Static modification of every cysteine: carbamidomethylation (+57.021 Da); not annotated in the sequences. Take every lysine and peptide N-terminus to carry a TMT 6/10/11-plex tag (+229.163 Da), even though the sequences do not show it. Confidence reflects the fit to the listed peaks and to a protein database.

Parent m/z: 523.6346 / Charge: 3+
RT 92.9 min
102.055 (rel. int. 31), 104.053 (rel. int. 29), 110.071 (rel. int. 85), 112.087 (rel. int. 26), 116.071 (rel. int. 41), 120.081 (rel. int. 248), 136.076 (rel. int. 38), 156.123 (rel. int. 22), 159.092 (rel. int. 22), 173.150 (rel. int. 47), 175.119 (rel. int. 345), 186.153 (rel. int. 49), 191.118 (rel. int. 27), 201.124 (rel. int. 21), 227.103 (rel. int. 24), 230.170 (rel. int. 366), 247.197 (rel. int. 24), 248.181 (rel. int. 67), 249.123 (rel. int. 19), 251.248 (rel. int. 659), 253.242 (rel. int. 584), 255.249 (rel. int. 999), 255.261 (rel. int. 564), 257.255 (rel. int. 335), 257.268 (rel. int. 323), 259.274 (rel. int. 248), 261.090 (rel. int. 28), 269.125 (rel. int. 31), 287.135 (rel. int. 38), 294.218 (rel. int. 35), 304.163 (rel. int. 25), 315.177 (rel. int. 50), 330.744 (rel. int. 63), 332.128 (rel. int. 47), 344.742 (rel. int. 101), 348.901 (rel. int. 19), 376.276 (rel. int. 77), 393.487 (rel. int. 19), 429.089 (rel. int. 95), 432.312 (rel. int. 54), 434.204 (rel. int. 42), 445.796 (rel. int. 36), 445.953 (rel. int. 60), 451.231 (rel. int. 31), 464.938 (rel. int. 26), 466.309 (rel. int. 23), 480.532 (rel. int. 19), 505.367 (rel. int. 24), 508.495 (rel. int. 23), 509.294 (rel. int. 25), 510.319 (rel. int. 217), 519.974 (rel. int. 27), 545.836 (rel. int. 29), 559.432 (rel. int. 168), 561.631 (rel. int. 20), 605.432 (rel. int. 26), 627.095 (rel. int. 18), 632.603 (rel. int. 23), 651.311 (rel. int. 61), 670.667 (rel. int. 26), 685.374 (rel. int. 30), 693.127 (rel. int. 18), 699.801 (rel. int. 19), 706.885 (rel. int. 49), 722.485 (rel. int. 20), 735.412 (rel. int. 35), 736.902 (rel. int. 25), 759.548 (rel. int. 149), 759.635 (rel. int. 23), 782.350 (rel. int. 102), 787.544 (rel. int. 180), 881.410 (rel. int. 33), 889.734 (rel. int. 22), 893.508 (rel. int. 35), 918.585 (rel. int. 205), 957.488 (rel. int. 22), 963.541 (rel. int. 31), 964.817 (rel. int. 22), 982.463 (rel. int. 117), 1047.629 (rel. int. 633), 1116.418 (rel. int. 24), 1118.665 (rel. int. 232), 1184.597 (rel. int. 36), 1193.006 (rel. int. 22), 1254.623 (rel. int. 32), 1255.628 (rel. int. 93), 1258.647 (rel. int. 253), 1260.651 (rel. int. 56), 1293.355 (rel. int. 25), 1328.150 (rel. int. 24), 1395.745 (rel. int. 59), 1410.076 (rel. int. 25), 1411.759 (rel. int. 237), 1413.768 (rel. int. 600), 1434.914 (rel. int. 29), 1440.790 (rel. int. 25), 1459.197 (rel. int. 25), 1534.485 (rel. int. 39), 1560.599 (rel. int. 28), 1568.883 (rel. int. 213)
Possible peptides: {"KTVMEAFER": 0.99}
Theoretical neutral mass: 1567.8798 Da | Precursor mass error: +1.4 ppm | Intensity explained: 32% | Backbone bonds with an ion: 8 of 8 | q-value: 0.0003 | From protein: 2-oxoisovalerate dehydrogenase subunit alpha (A0A3Q2FDY7) | Taxon: Cyprinodon variegatus | Neutral mass: 1567.882 Da
Explained peaks: [(102.055, "imm. E"), (104.053, "imm. M"), (112.087, "imm. R-NH3"), (120.081, "imm. F"), (175.119, "y1"), (230.170, "whole tag"), (287.135, "y2-NH3"), (294.218, "b1++"), (304.163, "y2"), (332.128, "int MEA"), (344.742, "b2++"), (434.204, "y3-NH3"), (451.231, "y3"), (559.432, "a1"), (651.311, "y5"), (759.548, "a3"), (782.350, "y6"), (787.544, "b3"), (881.410, "y7"), (918.585, "b4"), (982.463, "y8"), (1047.629, "b5"), (1118.665, "b6"), (1568.883, "precursor")]

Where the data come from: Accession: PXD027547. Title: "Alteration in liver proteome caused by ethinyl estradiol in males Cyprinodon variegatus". Organism(s): Cyprinodon variegatus. Conditions of this sample: run type: fraction series; material: liver; sex: male; TMT mix: 5 ethinyl estradiol 100 ng/L pools and 5 solvent control (DMSO) pools; time: 7 days exposure. The digesting enzyme was trypsin. These spectra were measured on LTQ Orbitrap Elite.